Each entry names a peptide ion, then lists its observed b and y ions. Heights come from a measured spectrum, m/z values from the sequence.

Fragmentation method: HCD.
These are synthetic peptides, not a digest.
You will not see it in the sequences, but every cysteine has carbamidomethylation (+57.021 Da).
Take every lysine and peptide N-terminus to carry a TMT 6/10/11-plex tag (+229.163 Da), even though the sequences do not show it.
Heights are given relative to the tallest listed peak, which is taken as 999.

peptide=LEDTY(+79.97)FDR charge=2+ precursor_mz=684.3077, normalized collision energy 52
175.119/999 [y1],
290.146/120 [y2],
343.254/260 [b1],
437.214/30 [y3],
472.297/170 [b2],
587.324/519 [b3],
680.244/20 [y4],
688.371/70 [b4],
781.292/40 [y5]

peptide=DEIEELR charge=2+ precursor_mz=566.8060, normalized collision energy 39
175.119/649 [y1],
288.203/999 [y2],
345.197/230 [b1],
417.246/150 [y3],
474.240/370 [b2],
546.288/50 [y4],
587.324/310 [b3],
659.372/100 [y5],
716.366/480 [b4],
788.415/190 [y6],
845.409/519 [b5],
958.493/70 [b6]

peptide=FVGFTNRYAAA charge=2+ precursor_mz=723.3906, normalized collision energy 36
161.092/40 [y2],
377.239/999 [b1],
476.307/380 [b2],
526.298/150 [b7^2],
533.328/230 [b3],
551.294/50 [y5],
680.397/490 [b4],
766.384/70 [y7],
781.445/170 [b5],
895.488/70 [b6],
913.453/50 [y8],
970.474/290 [y9],
1069.542/290 [y10]

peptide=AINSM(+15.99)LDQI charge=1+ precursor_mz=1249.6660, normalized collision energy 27
301.207/220 [b1],
414.291/450 [b2],
528.334/340 [b3],
615.366/320 [b4],
762.402/400 [b5],
836.382/60 [y7],
875.486/350 [b6],
949.466/60 [y8],
990.513/999 [b7],
1118.571/509 [b8]

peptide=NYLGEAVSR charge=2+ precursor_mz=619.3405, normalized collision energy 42
175.119/919 [y1],
262.151/180 [y2],
344.213/729 [b1],
361.219/70 [y3],
432.257/519 [y4],
507.276/689 [b2],
561.299/50 [y5],
618.321/280 [y6],
620.361/509 [b3],
677.382/539 [b4],
731.405/200 [y7],
806.425/999 [b5],
877.462/509 [b6],
894.468/190 [y8],
976.530/50 [b7]

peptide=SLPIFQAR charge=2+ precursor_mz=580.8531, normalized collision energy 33
175.119/809 [y1],
246.156/100 [y2],
317.202/749 [b1],
366.214/50 [y6^2],
374.215/60 [y3],
422.756/20 [y7^2],
430.286/999 [b2],
521.283/80 [y4],
527.339/70 [b3],
634.367/50 [y5],
640.423/879 [b4],
731.420/829 [y6],
787.492/330 [b5],
844.504/210 [y7],
915.550/200 [b6],
986.587/140 [b7]

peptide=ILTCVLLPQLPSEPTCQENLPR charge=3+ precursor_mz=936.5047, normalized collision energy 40
175.119/110 [y1],
272.172/270 [y2],
343.254/310 [b1],
385.256/60 [y3],
456.338/250 [b2],
499.299/140 [y4],
557.386/200 [b3],
557.769/40 [y9^2],
628.341/50 [y5],
717.417/809 [b4],
756.400/80 [y6],
816.485/999 [b5],
916.431/90 [y7],
929.569/879 [b6],
1017.478/70 [y8],
1042.653/290 [b7],
1114.531/509 [y9],
1243.574/40 [y10],
1330.606/80 [y11],
1427.658/529 [y12],
1540.742/50 [y13],
1765.854/30 [y15]

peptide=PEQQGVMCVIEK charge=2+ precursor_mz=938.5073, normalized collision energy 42
376.276/999 [y1],
456.266/859 [b2],
505.318/420 [y2],
584.324/490 [b3],
618.402/260 [y3],
712.383/390 [b4],
717.471/110 [y4],
769.404/609 [b5],
868.473/380 [b6],
877.501/110 [y5],
999.513/170 [b7],
1008.542/160 [y6],
1159.544/230 [b8],
1258.612/70 [b9]

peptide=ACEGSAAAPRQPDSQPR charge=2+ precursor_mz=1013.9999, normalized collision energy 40
175.119/140 [y1],
272.172/140 [y2],
301.207/140 [b1],
461.238/130 [b2],
487.262/999 [y4],
590.281/140 [b3],
647.302/80 [b4],
699.342/150 [y6],
719.363/130 [y14^2],
734.334/120 [b5],
770.872/190 [b13^2],
805.371/160 [b6],
876.408/340 [b7],
947.445/370 [b8],
1200.599/80 [b10],
1540.738/220 [b13]

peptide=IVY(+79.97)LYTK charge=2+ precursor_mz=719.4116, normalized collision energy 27
343.254/999 [b1],
376.276/829 [y1],
442.323/320 [b2],
477.323/220 [y2],
640.387/260 [y3],
685.352/170 [b3],
753.471/160 [y4],
798.436/160 [b4],
961.500/100 [b5],
996.500/160 [y5],
1062.547/200 [b6],
1095.569/509 [y6]

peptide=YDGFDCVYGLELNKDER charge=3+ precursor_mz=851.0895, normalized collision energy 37
175.119/320 [y1],
304.162/999 [y2],
393.234/130 [b1],
419.188/40 [y3],
445.748/20 [y5^2],
502.290/100 [y6^2],
508.260/390 [b2],
565.282/150 [b3],
566.812/20 [y7^2],
623.354/30 [y8^2],
651.864/70 [y9^2],
712.350/150 [b4],
733.396/110 [y10^2],
776.446/30 [y4],
782.930/20 [y11^2],
827.377/529 [b5],
862.946/180 [y12^2],
890.489/70 [y5],
920.459/30 [y13^2],
987.408/260 [b6],
1003.573/90 [y6],
1022.504/130 [y15^2],
1067.040/10 [b14^2],
1080.017/50 [y16^2],
1086.476/170 [b7],
1124.553/220 [b15^2],
1132.616/100 [y7],
1189.075/90 [b16^2],
1245.700/40 [y8],
1249.540/60 [b8],
1302.721/160 [y9],
1306.561/80 [b9],
1419.645/30 [b10],
1465.785/130 [y10],
1548.688/20 [b11],
1564.853/20 [y11],
1724.884/10 [y12]